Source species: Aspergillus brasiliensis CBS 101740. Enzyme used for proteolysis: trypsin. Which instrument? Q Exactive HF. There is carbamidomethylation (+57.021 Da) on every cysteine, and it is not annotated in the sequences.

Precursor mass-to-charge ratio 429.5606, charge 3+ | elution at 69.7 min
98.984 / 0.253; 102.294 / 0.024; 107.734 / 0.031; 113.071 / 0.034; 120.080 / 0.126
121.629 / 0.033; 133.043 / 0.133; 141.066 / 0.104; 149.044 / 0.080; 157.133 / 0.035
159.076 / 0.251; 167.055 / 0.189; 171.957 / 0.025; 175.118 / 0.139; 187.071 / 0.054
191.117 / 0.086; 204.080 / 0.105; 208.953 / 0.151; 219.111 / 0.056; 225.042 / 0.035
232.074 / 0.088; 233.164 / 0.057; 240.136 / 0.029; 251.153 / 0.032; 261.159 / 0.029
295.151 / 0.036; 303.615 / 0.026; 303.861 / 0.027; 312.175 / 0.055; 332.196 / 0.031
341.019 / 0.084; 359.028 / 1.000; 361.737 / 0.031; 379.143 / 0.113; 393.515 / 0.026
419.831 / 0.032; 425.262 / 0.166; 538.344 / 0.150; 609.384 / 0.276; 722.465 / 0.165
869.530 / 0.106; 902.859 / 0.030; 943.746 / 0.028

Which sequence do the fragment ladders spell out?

The 3+ precursor ion, m/z 429.5606, has neutral mass 1285.660 Da.

y ions read from the C-terminal end; the starting point is water plus a proton (19.018):
y1 175.118: +156.100 = R
y2 312.175: +137.057 = H
y3 425.262: +113.087 = L/I
y4 538.344: +113.082 = L/I
y5 609.384: +71.040 = A
y6 722.465: +113.081 = L/I
y7 869.530: +147.065 = F
From the last y ion to the intact peptide (MH+): 417.14 = an open gap

Result: <gap 417.14>FLALLHR, incomplete where a mass is shown. Mass does not tell L from I, so L stands for either.

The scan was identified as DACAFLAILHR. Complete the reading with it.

Gap 417.14 -> DAC[Carbamidomethyl]A (417.132)
The whole peptide comes to 1285.660 Da, against 1285.660 measured.

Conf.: confident, 99%
Identified fragments: y5 (609.38), a2 (159.08), y3 (425.26), y6 (722.47), y4 (538.34), y1 (175.12), imm(C(cam)) (133.04), imm(F) (120.08), CAF internal (379.14), y7 (869.53), y2 (312.18), b2 (187.07), y2-NH3 (295.15), AFL internal (332.20), y6++ (361.74), y4-NH3++ (261.16)